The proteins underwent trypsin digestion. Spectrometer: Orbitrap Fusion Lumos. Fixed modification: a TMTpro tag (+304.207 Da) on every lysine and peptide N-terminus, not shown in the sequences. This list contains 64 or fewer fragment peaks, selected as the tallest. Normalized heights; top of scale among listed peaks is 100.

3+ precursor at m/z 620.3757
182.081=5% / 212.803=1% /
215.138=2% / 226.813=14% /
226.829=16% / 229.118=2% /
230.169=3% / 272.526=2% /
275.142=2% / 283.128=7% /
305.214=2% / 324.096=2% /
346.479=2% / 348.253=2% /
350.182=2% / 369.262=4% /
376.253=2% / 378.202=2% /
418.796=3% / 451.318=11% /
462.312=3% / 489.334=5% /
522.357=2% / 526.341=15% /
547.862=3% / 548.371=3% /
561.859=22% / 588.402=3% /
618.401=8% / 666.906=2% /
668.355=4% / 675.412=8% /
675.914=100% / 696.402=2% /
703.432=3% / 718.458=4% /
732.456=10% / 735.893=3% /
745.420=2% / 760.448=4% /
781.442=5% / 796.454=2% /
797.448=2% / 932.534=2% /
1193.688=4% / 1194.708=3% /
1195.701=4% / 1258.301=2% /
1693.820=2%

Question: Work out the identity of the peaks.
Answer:
182.081 → y1
283.128 → y2
369.262 → b1²⁺
418.796 → b2²⁺
462.312 → b3²⁺
526.341 → b4²⁺
561.859 → b5²⁺
618.401 → b6²⁺
675.914 → b7²⁺
732.456 → b8²⁺
378.202 → y3-H2O
666.906 → b7-H2O²⁺
215.138 → internal LT
229.118 → internal LD
305.214 → whole tag

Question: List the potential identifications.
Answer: KVSQALDILTY
Match confidence: 99%
Runners-up: none

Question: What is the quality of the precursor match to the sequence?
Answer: The computed m/z is 620.3760; the error is therefore -0.4 ppm.

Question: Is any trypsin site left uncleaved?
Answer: After K1; 1 in total.

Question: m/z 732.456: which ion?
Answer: That's b8²⁺ at m/z 732.456, in other words the first 8 residues (KVSQALDI), charge 2+.

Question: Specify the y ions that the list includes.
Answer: y1 and y2.